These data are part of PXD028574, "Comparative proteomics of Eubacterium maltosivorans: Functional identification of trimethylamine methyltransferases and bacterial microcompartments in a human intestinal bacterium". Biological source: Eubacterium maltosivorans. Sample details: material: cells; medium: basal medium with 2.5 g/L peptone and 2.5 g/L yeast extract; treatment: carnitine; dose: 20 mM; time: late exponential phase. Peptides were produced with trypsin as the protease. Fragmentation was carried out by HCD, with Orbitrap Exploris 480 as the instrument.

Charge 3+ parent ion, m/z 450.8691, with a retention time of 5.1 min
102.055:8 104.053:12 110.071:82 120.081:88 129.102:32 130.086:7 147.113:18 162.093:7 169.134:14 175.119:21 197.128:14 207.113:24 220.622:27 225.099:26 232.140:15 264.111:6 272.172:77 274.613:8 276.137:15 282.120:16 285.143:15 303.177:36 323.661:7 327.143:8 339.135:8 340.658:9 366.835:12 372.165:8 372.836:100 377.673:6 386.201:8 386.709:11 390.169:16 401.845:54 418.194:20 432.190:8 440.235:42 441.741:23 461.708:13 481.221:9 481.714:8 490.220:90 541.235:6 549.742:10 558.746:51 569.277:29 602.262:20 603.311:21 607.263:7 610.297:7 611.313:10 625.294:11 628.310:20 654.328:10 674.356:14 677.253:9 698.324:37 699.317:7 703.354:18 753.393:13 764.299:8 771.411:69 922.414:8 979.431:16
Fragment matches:
ion	m/z
y1 +R	175.12
y2 +G	232.14
y3 +A	303.18
y4 +H	440.24
y4^2	220.62
y5 +E	569.28
y5^2	285.14
y6 +E	698.32
y7^2 +H	418.19
y8 +S	922.41
y8^2	461.71
y9 +G	979.43
y9^2	490.22
y10^2 +H	558.75
y10^3	372.84
y11^2 +S	602.26
y11^3	401.85
b3 +FSH	372.17
b6^2 +GSH	327.14
y5-18^2	276.14
y6-18^2	340.66
y9-18^2	481.22
y9-17^2	481.71
y10-18^2	549.74
b7-18	764.30
a2	207.11
internal SH	225.10
internal SHG	282.12
imm E	102.06
imm H	110.07
imm F	120.08
Matches:
1. FSHGSHEEHAGR 0.99
Mods: none | Theoretical neutral mass: 1349.5861 Da | Matched intensity: 64% | Cleavages seen: 11 of 11 | Protein: Pyruvate kinase (pyk, A0A4P9C721) | Position in protein: 35-46 | Organism: Eubacterium maltosivorans | Measured neutral mass: 1349.585 Da | Order taken from the database: none